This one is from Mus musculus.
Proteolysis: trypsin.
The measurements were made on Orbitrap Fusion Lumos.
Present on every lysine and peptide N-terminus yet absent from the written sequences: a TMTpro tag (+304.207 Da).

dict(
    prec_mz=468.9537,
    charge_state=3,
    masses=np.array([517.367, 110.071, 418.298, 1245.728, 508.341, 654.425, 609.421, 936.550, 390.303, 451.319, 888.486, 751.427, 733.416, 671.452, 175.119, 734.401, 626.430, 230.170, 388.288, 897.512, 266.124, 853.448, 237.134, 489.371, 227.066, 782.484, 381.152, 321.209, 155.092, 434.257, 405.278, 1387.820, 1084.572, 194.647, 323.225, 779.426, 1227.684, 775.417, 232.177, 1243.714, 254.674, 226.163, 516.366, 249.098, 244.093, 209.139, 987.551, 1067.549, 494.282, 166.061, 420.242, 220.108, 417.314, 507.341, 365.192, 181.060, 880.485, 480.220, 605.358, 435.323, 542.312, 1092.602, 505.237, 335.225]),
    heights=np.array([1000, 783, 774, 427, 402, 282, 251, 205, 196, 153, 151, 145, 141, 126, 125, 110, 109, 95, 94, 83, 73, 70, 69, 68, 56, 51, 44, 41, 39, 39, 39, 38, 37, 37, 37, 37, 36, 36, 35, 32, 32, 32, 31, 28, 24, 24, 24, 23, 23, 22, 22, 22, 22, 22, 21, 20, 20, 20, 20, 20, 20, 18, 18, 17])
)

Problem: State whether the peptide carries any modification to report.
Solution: The answer is no.

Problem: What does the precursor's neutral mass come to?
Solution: 1403.839 Da, calculated as (m/z − 1.00728) × 3.

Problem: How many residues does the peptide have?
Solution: The peptide is 7 residues long.

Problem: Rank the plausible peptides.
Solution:
1. IVHQDGK	near certain, 99%

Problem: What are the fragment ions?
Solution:
ion	m/z
imm. H	110.071
VH-CO internal	209.139
y1++	226.163
VH internal	237.134
QD internal	244.093
y2++	254.674
HQ internal	266.124
VHQ internal	365.192
HQD internal	381.152
a1+	390.303
b1+	418.298
y1+	451.319
VHQD internal	480.220
a2+	489.371
y6++	494.282
y2+	508.341
b2+	517.367
y3-H2O+	605.358
a3+	626.430
b3+	654.425
y4-H2O+	733.416
y4-NH3+	734.401
y4+	751.427
b4+	782.484
b5-NH3+	880.485
y5+	888.486
b5+	897.512
y6+	987.551

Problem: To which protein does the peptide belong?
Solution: Isoform 2 of Dedicator of cytokinesis protein 7 (Dock7, Q8R1A4-2), residues 1818 to 1824; number of other genes with the same peptide: 1.